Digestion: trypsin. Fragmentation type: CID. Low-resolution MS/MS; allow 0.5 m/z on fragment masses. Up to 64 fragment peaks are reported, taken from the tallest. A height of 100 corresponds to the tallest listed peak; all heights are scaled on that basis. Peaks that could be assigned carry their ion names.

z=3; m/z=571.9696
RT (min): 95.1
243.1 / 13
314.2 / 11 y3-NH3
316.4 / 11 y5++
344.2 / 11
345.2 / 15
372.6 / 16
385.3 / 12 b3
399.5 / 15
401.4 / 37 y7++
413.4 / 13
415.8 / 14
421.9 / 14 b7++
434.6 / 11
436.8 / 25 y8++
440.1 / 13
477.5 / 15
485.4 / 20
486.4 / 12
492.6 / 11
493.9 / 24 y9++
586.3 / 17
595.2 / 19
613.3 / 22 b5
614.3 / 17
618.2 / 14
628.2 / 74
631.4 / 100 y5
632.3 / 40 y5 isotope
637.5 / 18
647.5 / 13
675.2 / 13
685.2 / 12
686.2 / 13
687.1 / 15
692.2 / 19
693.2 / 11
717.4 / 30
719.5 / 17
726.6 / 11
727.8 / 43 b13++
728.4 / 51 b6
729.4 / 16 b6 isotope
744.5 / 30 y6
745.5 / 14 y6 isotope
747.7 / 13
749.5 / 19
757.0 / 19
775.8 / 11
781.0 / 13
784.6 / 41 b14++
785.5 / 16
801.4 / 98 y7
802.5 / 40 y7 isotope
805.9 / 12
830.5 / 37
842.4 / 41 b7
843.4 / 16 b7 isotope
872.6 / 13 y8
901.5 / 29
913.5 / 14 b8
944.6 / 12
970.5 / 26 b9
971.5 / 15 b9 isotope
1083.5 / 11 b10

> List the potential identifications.
  DLRLDDNAGLYHALK: high, 99%

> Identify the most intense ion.
m/z 631.4 is assigned as y5, that is, the last 5 residues (YHALK), charge 1+.

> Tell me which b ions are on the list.
b3, b5, b6, b7, b8, b9, b10, b13 and b14.

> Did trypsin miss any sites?
The enzyme failed to cut after R3, giving a count of 1.